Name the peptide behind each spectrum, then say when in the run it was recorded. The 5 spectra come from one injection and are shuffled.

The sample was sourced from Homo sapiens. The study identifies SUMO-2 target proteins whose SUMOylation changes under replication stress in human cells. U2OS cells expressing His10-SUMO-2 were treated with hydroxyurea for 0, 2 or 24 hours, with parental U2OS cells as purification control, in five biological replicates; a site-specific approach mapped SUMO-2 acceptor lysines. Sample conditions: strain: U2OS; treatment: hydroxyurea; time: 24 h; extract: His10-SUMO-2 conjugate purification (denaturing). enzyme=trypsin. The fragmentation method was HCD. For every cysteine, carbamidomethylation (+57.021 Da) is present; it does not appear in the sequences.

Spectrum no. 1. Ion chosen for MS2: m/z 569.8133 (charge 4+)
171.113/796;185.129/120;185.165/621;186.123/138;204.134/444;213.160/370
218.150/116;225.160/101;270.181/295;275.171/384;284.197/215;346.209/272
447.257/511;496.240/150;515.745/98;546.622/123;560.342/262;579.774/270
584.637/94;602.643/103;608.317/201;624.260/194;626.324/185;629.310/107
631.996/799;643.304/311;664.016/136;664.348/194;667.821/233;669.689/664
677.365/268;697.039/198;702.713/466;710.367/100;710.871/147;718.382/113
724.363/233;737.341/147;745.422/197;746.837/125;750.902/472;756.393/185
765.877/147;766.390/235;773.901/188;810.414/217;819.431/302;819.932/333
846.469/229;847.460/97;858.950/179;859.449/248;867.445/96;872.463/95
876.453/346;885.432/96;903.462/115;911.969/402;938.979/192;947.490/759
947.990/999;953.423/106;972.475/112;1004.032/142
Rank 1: AVVLAANHFGRFFTGQITAAGK (0.99)
Peak labels: y2 +GK at 204.134, y3 +A at 275.171, y4 +A at 346.209, y5 +T at 447.257, y6 +I at 560.342, y8 +GQ at 745.422, y9 +T at 846.469, y13++ at 677.365, y14++ +F at 750.902, y15++ +H at 819.431, y15+++ at 546.622, y16++ +N at 876.453, y16+++ at 584.637, y17++ +A at 911.969, y17+++ at 608.317, y18++ +A at 947.490, y18+++ at 631.996, y19++ +L at 1004.032, y19+++ at 669.689, y20+++ +V at 702.713, b2 +AV at 171.113, b3 +V at 270.181, b16++ at 858.950, y2-H2O at 186.123, y16-H2O++ at 867.445, y17-NH3++ at 903.462, y18-NH3++ at 938.979, internal LA at 185.129, internal VL-CO at 185.165, internal VL at 213.160, internal VLA at 284.197, y15++ 13C at 819.932, b16++ 13C at 859.449, y18++ 13C at 947.990
Eluted at 65.1 min

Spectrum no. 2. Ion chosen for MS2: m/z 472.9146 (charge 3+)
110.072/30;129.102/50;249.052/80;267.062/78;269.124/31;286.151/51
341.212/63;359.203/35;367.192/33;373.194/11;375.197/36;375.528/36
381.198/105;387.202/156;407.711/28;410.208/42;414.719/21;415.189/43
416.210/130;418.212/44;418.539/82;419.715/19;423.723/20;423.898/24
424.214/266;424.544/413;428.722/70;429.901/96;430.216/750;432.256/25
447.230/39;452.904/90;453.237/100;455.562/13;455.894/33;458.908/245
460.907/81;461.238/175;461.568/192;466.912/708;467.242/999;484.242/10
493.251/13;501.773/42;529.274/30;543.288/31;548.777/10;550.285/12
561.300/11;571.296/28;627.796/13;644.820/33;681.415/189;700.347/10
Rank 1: EREREREKER (0.99)
Peak labels: y3 +KER at 432.256, y4 +E at 561.300, y5++ +R at 359.203, y6++ +E at 423.723, y7++ +R at 501.773, y9+++ +RE at 429.901, b2 +ER at 286.151, b3 +E at 415.189, b4 +R at 571.296, b5 +E at 700.347, b6++ +R at 428.722, b7++ +E at 493.251, y4-H2O at 543.288, y6-H2O++ at 414.719, b2-NH3 at 269.124, b6-H2O++ at 419.715, b7-H2O++ at 484.242, b8-NH3++ at 548.777, a3 at 387.202, p-H2O+++ at 466.912, p-NH3+++ at 467.242
Eluted at 3.9 min

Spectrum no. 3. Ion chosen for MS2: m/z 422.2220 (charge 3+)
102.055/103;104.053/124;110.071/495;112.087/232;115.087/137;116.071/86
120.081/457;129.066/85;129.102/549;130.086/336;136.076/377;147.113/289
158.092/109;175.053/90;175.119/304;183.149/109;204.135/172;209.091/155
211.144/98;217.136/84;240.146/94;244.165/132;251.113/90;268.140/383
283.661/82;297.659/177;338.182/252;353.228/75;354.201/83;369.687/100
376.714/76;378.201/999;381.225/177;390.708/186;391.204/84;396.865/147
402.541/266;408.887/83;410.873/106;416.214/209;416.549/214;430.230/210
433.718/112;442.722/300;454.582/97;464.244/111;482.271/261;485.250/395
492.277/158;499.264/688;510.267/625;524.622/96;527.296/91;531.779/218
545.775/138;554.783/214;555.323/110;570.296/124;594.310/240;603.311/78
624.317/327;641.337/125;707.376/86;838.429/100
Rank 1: [Gln->pyro-Glu]-QRLENRFYR (0.99)
Peak labels: y1 +R at 175.119, y2 +Y at 338.182, y3 +F at 485.250, y5++ +NR at 378.201, y6++ +E at 442.722, y7++ +L at 499.264, b2 +[Gln->pyro-Glu]-QR at 268.140, b3 +L at 381.225, b4 +E at 510.267, b6++ +NR at 390.708, b7++ +F at 464.244, b8++ +Y at 545.775, y1-NH3 at 158.092, y5-NH3++ at 369.687, y6-H2O++ at 433.718, b2-NH3 at 251.113, a2 at 240.146, a3 at 353.228, a4 at 482.271, p-NH3+++ at 416.549, imm(E) at 102.055, imm(R-NH3) at 112.087, imm(F) at 120.081, imm(Y) at 136.076
Eluted at 35.7 min

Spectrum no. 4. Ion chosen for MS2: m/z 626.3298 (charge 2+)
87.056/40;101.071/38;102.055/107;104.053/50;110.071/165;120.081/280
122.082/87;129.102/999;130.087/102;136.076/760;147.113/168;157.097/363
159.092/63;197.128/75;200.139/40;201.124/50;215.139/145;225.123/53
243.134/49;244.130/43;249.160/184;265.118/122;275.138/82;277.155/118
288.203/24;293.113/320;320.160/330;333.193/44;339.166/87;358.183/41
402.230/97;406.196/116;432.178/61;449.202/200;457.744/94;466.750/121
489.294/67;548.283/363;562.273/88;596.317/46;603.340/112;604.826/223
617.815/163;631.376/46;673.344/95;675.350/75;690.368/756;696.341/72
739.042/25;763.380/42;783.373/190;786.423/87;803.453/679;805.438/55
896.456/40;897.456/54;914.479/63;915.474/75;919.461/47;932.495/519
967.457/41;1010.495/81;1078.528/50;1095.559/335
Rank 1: [Carbamyl]-IYEISNRWK (0.99)
Peak labels: y1 +K at 147.113, y2 +W at 333.193, y3 +R at 489.294, y4 +N at 603.340, y5 +S at 690.368, y6 +I at 803.453, y6++ at 402.230, y7 +E at 932.495, y7++ at 466.750, y8 +Y at 1095.559, y8++ at 548.283, b1 +[Carbamyl]-I at 157.097, b2 +Y at 320.160, b3 +E at 449.202, b7 at 919.461, y1-NH3 at 130.087, y5-NH3 at 673.344, y6-NH3 at 786.423, y7-H2O at 914.479, y7-NH3 at 915.474, y7-H2O++ at 457.744, y8-NH3 at 1078.528, a1 at 129.102, p-NH3++ at 617.815, internal IS at 201.124, internal EI-CO at 215.139, internal EI-H2O at 225.123, internal EI at 243.134, internal YE-CO at 265.118, internal YE at 293.113, internal SNR at 358.183, internal YEI at 406.196, imm(N) at 87.056, imm(E) at 102.055, imm(Y) at 136.076, imm(W) at 159.092
Eluted at 64.8 min

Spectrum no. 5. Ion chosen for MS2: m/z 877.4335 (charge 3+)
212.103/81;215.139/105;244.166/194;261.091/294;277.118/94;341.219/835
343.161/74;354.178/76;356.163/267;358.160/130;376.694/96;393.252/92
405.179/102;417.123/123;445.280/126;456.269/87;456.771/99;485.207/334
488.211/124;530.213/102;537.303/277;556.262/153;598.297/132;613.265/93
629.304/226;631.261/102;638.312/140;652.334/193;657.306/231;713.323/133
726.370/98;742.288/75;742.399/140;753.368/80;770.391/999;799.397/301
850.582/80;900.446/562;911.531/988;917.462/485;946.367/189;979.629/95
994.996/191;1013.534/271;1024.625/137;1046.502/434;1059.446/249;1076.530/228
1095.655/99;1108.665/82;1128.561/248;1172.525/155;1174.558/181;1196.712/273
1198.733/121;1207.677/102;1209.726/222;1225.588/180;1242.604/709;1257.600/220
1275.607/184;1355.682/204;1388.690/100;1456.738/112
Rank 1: [Carbamyl]-RNNQTIFEQTINDLTFDGSFVK (0.99)
Peak labels: y3 +FVK at 393.252, y5 +GS at 537.303, y6 +D at 652.334, y7 +F at 799.397, y8 +T at 900.446, y9 +L at 1013.534, y10 +D at 1128.561, y11 +N at 1242.604, y12 +I at 1355.682, y13 +T at 1456.738, b4 at 556.262, b5 +T at 657.306, b6 +I at 770.391, b7 +F at 917.462, b8 +E at 1046.502, b9 +Q at 1174.558, b10 +T at 1275.607, b10++ at 638.312, b11 +I at 1388.690, y11-NH3 at 1225.588, b6-NH3 at 753.368, b6-H2O++ at 376.694, b10-H2O at 1257.600, b10-H2O++ at 629.304, a6 at 742.399, internal TI at 215.139, internal FE at 277.118, internal IND at 343.161, internal FEQ at 405.179
Eluted at 97.7 min